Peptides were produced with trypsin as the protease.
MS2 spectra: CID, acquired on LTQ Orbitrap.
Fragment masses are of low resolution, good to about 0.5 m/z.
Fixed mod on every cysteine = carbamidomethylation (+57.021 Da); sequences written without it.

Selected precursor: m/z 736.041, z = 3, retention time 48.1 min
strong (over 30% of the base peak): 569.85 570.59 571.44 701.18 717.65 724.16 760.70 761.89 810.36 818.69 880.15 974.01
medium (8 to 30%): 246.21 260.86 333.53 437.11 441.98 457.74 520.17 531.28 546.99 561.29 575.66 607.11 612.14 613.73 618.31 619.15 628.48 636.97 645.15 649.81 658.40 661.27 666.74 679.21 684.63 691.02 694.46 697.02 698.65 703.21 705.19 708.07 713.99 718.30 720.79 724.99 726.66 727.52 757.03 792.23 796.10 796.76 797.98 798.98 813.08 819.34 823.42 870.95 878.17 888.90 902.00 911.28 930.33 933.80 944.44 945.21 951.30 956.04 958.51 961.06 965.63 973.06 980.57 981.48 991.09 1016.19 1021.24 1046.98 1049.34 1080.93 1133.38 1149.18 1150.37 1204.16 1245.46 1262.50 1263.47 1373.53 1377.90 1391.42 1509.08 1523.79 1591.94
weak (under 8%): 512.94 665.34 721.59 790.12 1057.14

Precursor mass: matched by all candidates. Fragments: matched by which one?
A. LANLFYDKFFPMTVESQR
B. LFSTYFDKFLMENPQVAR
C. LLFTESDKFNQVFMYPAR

B, which is LFSTYFDKFLMENPQVAR. The counts of b and y ions that match are 5 for A, 23 for B and 8 for C.

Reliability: 99%
Fragment assignments: y2 = 246.21 | y5 = 570.59 | b5 = 612.14 | y11^2 = 666.74 | y12^2 = 724.16 | b12^2 = 761.89 | y13^2 = 797.98 | b13-H2O^2 or b13-NH3^2 = 810.36 | b13^2 = 818.69 | y8 = 944.44 | y17^2 = 1046.98 | b10 = 1262.50 | b10 isotope = 1263.47